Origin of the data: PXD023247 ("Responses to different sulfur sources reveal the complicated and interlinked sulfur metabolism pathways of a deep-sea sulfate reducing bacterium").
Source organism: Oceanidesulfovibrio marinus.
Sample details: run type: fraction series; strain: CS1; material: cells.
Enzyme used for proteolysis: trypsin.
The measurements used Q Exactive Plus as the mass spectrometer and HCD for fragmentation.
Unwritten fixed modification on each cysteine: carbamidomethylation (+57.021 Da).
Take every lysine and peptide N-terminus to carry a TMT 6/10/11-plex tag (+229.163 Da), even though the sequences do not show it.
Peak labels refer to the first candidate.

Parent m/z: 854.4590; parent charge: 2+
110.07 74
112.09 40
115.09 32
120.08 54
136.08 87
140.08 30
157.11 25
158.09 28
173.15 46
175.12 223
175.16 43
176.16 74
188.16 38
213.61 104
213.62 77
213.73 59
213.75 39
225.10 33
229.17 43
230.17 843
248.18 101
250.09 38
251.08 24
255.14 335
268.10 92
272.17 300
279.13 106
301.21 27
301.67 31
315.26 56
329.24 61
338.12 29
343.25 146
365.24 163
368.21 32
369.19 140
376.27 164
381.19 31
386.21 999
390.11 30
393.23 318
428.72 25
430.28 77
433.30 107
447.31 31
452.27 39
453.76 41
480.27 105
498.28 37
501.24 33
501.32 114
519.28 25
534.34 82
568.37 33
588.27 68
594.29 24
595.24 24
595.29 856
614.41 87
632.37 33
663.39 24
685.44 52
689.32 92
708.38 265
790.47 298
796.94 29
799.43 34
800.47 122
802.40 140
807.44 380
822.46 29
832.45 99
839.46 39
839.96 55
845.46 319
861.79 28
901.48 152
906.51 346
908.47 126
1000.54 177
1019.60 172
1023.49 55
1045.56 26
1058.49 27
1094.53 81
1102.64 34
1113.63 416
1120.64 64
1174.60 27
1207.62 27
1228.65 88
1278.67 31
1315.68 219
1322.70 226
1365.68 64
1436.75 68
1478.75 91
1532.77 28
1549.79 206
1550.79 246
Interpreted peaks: 175.12 y1 | 272.17 y2 | 386.21 y3 | 501.24 y4 | 588.27 y5 | 689.32 y6 | 802.40 y7 | 901.48 y8 | 1000.54 y9 | 1113.63 y10 | 1228.65 y11 | 1315.68 y12 | 393.23 b1 | 480.27 b2 | 595.29 b3 | 708.38 b4 | 807.44 b5 | 906.51 b6 | 1019.60 b7 | 1120.64 b8 | 1322.70 b10 | 1436.75 b11 | 157.11 y1-H2O | 158.09 y1-NH3 | 255.14 y2-NH3 | 368.21 y3-H2O | 369.19 y3-NH3 | 1102.64 b8-H2O | 365.24 a1 | 452.27 a2 | 845.46 precursor-H2O++ | 112.09 immonium R-NH3 | 136.08 immonium Y | 230.17 intact tag
Sequences that fit:
1) YSDIVVLTSDNPR - secure, 99%
Modifications: only the fixed ones; Chemical formula: C72[13C]4H123N18[15N]O25; Calculated monoisotopic mass: 1706.9042 Da; Intensity explained: 65%; Backbone bonds with an ion: 12 of 12; From protein: UDP-N-acetylmuramoyl-L-alanyl-D-glutamate--2,6-diaminopimelate ligase (murE, A0ABX6NE43); Protein positions: 406-418; Organism: Oceanidesulfovibrio marinus